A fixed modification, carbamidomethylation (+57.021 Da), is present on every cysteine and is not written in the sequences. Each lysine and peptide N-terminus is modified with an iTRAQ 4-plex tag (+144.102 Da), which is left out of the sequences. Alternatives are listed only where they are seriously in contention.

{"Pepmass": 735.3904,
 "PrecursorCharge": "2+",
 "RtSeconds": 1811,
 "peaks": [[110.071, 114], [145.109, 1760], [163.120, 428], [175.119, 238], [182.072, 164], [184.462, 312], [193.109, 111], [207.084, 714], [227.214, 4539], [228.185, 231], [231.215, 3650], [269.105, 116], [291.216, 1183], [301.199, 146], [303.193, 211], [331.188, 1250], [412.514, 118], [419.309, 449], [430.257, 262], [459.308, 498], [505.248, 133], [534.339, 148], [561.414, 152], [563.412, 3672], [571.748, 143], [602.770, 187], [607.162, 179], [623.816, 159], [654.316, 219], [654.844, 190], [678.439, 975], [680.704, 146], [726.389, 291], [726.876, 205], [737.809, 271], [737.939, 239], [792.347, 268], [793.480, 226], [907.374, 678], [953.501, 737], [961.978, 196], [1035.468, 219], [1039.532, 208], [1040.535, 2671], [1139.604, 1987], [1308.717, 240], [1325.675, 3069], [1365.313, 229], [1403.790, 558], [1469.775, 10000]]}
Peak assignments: 291.216 (y1) | 563.412 (y2) | 678.439 (y3) | 953.501 (y5) | 1040.535 (y6) | 1139.604 (y7) | 331.188 (b1) | 430.257 (b2) | 792.347 (b5) | 907.374 (b6) | 303.193 (a1) | 726.389 (prec-H2O++) | 726.876 (prec-NH3++) | 1469.775 (prec) | 145.109 (tag ion)
Peptide call: WVSCDDKK
Confidence: confident
Could also be: none in contention
Modified residues: only the fixed ones; Calculated monoisotopic mass: 1468.7710 Da; Precursor error: -3.2 ppm; Bonds covered: 6 of 7; Protein: Peptide chain release factor 3 (prfC, Q5FA25); Species: Neisseria gonorrhoeae; Neutral mass: 1468.766 Da; Order not fixed by the main ion series: C4-D5

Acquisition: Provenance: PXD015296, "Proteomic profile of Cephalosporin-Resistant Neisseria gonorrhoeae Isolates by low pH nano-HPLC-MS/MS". The sample originates from Neisseria gonorrhoeae. Sample details: material: cells; medium: GC agar; time: 20 h growth; extract: whole-cell lysate, tryptic peptides; itraq channels: reference strain ATCC 49226 (114) and three cephalosporin-resistant clinical isolates (115, 116, 117). Protein digestion was performed with trypsin. Instrument of acquisition: Q Exactive.